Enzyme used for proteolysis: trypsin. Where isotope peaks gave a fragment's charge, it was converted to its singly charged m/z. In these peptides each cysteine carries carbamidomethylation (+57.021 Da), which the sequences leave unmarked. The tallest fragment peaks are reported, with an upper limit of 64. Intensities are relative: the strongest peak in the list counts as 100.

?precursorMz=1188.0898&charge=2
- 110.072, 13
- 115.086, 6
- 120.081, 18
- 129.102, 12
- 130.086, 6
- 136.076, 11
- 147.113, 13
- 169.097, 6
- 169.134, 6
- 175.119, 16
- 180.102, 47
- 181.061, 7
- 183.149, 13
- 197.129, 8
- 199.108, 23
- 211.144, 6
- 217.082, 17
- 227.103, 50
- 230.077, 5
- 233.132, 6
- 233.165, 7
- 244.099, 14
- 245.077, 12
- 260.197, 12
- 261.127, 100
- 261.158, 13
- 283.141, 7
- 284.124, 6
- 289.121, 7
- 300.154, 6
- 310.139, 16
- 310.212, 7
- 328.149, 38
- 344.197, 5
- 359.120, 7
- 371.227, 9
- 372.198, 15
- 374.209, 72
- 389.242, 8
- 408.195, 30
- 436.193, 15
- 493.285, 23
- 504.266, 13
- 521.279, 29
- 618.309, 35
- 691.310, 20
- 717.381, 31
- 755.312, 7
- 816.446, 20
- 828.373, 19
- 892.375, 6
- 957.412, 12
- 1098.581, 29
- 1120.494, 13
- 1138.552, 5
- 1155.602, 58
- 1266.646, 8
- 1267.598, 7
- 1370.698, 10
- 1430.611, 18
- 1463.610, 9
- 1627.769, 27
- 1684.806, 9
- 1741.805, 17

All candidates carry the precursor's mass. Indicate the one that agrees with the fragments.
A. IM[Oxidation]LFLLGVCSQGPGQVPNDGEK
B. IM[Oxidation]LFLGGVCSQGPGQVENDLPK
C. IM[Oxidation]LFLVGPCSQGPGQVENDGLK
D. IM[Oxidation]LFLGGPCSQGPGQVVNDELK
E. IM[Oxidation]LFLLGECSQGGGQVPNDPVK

D, i.e. IM[Oxidation]LFLGGPCSQGPGQVVNDELK.

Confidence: 99%
Annotation: 261.13: b2 | 374.21: b3 | 1155.60: y11 | 618.31: y5 | 717.38: y6 | 408.20: int(M[Oxidation]LF) | 1098.58: y10 | 521.28: b4 | 1627.77: y15 | 493.29: a4 | 816.45: y7 | 120.08: imm F | 1741.81: y17 | 217.08: int(DE-28) | 147.11: y1 | 504.27: y4 | 261.16: int(LF) | 260.20: y2 | 129.10: y1-18 | 245.08: int(DE) | 1370.70: y13 | 371.23: y3-18 | 1684.81: y16 | 389.24: y3 | 197.13: b2-64 | 283.14: int(QGP) | 359.12: int(NDE) | 310.21: b3-64 | 233.17: int(LF-28) | 130.09: y1-17 | 233.13: a2 | 230.08: int(ND)